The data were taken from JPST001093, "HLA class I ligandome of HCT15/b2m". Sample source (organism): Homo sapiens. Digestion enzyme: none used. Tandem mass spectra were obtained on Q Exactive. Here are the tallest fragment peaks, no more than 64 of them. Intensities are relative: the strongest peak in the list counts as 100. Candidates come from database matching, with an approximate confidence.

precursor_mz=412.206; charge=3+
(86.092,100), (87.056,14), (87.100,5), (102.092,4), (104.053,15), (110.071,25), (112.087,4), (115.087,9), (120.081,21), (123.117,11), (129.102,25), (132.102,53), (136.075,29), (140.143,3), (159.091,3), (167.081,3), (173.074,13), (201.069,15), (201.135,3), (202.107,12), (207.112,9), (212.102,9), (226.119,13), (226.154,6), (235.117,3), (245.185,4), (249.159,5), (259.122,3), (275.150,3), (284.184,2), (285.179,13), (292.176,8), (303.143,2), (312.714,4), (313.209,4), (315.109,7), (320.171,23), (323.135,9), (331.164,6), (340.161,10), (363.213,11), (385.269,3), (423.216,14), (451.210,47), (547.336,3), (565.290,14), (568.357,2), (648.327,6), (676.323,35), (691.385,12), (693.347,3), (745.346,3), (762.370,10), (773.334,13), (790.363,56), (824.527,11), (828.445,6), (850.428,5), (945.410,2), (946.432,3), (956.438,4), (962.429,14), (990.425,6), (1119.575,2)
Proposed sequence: RYMPQNPCII
Confidence in the match: secure
Formula: C54H87N15O14S2
Calculated monoisotopic mass: 1233.5998 Da
Matched intensity: 46%
Backbone bonds with an ion: 6 of 9
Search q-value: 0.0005
Species: Homo sapiens
Stretches of unproven order: R1-Y2, P4-Q5, P7-C8
Assigned peaks: Imm-N at 87.056; Imm-M at 104.053; Imm-R-NH3 at 112.087; y1 at 132.102; Imm-Y at 136.075; y2 at 245.185; a2 at 292.176; b2-NH3 at 303.143; int. NPC at 315.109; b2 at 320.171; int. PQN at 340.161; a3 at 423.216; b3 at 451.210; a5 at 648.327; b5 at 676.323; a6 at 762.370; b6-NH3 at 773.334; b6 at 790.363; a8 at 962.429; b8 at 990.425